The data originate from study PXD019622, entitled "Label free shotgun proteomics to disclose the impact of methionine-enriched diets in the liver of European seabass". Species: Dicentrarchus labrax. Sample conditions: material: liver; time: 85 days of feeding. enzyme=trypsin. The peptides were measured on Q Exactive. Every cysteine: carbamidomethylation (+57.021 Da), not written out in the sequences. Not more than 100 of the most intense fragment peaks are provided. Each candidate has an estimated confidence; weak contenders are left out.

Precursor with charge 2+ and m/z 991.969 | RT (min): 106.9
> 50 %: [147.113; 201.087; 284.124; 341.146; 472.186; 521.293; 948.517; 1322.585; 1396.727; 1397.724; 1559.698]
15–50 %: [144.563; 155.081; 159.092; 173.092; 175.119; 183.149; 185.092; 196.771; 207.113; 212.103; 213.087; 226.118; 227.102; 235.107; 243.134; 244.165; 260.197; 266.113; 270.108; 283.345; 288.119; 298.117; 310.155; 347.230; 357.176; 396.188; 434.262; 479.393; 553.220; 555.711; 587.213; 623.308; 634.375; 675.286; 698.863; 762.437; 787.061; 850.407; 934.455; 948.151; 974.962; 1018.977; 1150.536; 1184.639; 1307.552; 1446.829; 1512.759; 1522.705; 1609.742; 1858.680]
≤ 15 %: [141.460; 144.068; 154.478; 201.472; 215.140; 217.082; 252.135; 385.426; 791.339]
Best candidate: DPAGMDPDHVWQLSSSLK
Posterior probability: 99%
Close rivals: -
Modifications: none
Molecular formula: C86H131N23O29S
Share of listed intensity explained: 52%
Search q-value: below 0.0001
Species: Dicentrarchus labrax
Neutral mass: 1981.923 Da
Ion assignments: 147.113 (y1 +K), 260.197 (y2 +L), 347.230 (y3 +S), 434.262 (y4 +S), 521.293 (y5 +S), 634.375 (y6 +L), 762.437 (y7 +Q), 948.517 (y8 +W), 1184.639 (y10 +HV), 1396.727 (y12 +PD), 698.863 (y12++), 850.407 (y15++ +GMD), 934.455 (y17++ +PA), 213.087 (b2 +DP), 284.124 (b3 +A), 341.146 (b4 +G), 472.186 (b5 +M), 587.213 (b6 +D), 675.286 (b12++), 266.113 (b3-H2O), 185.092 (a2), 226.118 (internal-PAG), 159.092 (immonium W), 1397.724 (y12 isotope)